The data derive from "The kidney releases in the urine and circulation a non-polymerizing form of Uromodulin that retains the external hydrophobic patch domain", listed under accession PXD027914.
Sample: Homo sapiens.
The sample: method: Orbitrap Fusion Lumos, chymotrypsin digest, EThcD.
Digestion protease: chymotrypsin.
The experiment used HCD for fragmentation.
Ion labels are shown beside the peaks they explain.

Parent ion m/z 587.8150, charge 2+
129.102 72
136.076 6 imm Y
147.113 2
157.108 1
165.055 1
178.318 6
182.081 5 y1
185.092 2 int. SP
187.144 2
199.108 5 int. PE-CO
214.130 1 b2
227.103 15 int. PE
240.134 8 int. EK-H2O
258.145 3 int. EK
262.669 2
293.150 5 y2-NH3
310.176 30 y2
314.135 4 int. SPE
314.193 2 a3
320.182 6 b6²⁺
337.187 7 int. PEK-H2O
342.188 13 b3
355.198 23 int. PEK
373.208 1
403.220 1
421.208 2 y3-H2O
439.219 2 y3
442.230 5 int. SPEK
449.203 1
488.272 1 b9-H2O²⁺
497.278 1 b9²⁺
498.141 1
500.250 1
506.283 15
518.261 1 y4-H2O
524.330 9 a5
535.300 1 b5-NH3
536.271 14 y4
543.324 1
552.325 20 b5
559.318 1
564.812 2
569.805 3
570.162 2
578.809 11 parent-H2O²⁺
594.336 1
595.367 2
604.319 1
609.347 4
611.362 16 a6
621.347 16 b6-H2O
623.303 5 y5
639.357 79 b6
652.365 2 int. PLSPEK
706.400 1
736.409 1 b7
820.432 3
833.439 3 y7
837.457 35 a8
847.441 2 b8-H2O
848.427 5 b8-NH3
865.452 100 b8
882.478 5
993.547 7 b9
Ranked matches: {"RGQPLSPEKY": "99%"}
Mods: none; Molecular formula: C52H83N15O16; Mass error: +1.0 ppm; Matched intensity: 78%; Taxon: Homo sapiens; Termini: one end was not made by the enzyme; Order not fixed by the main ion series: R1-G2, P4-L5